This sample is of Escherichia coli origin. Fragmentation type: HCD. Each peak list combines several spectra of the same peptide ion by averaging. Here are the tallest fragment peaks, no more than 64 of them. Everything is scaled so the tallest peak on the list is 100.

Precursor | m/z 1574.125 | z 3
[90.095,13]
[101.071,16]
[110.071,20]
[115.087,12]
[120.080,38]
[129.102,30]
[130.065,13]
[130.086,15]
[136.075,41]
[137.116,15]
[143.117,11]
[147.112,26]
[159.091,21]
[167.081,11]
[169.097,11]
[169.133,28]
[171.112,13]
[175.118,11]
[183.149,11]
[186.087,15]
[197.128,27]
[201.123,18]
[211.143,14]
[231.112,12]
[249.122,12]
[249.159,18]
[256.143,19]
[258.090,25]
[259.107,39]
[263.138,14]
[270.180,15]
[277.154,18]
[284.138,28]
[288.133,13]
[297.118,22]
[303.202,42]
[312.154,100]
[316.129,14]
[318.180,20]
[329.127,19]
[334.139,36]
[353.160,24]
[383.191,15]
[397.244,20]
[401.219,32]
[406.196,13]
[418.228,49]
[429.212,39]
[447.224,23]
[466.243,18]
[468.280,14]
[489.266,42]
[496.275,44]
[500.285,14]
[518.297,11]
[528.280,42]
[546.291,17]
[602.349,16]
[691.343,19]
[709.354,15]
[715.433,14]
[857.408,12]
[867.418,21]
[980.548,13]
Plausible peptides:
  EFGLVYLEGQQPWSLPVDIALPC[Carbamidomethyl]ATQNELDVDAAHQLIAN[Deamidated]GVK - probable, 90%
Elemental formula: C212H327N53O67S
Cleavages seen: 11 of 42
Order taken from the database: E1-G3, L7-A34, H35-Q36, G41-V42
Explained peaks: y(1) = 147.112, y(3) = 303.202, y(4) = 418.228, y(5) = 489.266, y(6) = 602.349, y(7) = 715.433, y(9) = 980.548, b(3) = 334.139, b(4) = 447.224, b(5) = 546.291, b(6) = 709.354, y(1)-H2O = 129.102, y(1)-NH3 = 130.086, b(2)-H2O = 259.107, b(3)-H2O = 316.129, b(4)-H2O = 429.212, b(5)-H2O = 528.280, b(6)-H2O = 691.343, a(2) = 249.122, a(5) = 518.297, int(GL-CO) = 143.117, int(PV-CO) = 169.133, int(GL) = 171.112, int(LP-CO) = 183.149, int(GQ) = 186.087, int(PV) = 197.128, int(SL) = 201.123, int(LP) = 211.143, int(YL-CO) = 249.159, int(PW-CO) = 256.143, int(PC[Carbamidomethyl]) = 258.090, int(VY) = 263.138, int(GLV) = 270.180, int(YL) = 277.154, int(PW) = 284.138, int(PVD) = 312.154, int(FGL) = 318.180, int(PC[Carbamidomethyl]A) = 329.127, int(SLPV) = 397.244, int(YLE) = 406.196, int(PVDIA) = 496.275, Imm-Q = 101.071, Imm-H = 110.071, Imm-F = 120.080, Imm-Y = 136.075, Imm-W = 159.091